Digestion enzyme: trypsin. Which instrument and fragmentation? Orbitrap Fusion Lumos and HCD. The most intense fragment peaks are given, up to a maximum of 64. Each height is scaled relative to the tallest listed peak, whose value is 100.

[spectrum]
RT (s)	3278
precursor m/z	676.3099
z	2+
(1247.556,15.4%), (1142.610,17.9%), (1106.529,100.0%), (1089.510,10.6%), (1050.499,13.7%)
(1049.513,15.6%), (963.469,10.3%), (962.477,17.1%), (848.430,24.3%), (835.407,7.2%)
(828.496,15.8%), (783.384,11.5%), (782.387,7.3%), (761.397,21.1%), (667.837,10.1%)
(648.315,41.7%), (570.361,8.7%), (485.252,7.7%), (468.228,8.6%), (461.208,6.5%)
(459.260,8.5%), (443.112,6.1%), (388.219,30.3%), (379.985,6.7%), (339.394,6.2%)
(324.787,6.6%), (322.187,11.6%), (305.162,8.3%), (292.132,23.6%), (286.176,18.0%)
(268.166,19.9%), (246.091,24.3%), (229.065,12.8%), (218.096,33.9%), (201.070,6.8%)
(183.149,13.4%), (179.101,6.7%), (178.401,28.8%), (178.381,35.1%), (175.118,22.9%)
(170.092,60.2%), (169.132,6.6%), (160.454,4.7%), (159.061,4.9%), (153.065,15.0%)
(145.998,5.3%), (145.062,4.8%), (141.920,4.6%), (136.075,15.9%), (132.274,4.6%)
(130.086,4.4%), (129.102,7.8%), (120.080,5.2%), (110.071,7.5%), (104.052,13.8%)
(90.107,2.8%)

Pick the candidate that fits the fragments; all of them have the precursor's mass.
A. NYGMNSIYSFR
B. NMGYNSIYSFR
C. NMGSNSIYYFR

Result: C, NMGSNSIYYFR.

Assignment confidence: firm
Explained peaks: imm. M (104.052); imm. F (120.080); imm. Y (136.075); int(GS) (145.062); y1 (175.118); a2 (218.096); b2-NH3 (229.065); b2 (246.091); y2-NH3 (305.162); y2 (322.187); y3-NH3 (468.228); y3 (485.252); y4 (648.315); y5 (761.397); y6 (848.430); y7 (962.477); y8 (1049.513); y9-NH3 (1089.510); y9 (1106.529)